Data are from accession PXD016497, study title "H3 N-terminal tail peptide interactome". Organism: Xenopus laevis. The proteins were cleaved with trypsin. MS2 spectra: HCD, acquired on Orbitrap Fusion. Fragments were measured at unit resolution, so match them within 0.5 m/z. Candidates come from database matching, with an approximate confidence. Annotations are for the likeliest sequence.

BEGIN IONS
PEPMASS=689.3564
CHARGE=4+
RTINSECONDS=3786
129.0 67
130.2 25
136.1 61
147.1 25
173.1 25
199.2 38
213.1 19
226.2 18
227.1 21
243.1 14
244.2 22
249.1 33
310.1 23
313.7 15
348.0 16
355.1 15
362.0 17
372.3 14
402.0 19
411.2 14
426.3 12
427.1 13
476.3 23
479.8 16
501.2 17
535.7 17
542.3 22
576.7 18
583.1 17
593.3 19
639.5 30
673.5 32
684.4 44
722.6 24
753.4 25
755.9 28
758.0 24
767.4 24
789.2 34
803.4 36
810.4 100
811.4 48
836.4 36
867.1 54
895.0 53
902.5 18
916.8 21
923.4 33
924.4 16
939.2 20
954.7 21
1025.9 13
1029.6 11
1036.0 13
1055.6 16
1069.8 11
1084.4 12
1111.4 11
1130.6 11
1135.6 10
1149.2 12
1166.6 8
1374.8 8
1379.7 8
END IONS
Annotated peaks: 147.1: y1 +K, 310.1: y2 +Y, 411.2: y3 +T, 639.5: y5 +DI, 753.4: y6 +N, 810.4: y7 +G, 923.4: y8 +I, 1135.6: y10 +IV, 789.2: y14(2+), 895.0: y16(2+) +PD, 755.9: y20(3+), 836.4: y22(3+) +LK, 249.1: b2 +M[+15.9949]T, 362.0: b3 +L, 803.4: b7, 867.1: b15(2+), 916.8: b16(2+) +V, 129.0: y1-H2O, 673.5: y12-H2O(2+), 1374.8: b12-NH3, 136.1: Imm-Y, 811.4: y7 M+1, 924.4: y8 M+1
Peptide: M[+15.9949]TLKSPEYPDGRDIIVIGNDITYK, near certain
Modifications: oxidation on M1
Elemental formula: C122H196N30O40S
Theoretical neutral mass: 2753.3946 Da
Share of listed intensity explained: 52%
Measured neutral mass: 2753.396 Da
Stretches of unproven order: M1-T2, S5-E7, P9-D10, G11-I14, D20-I21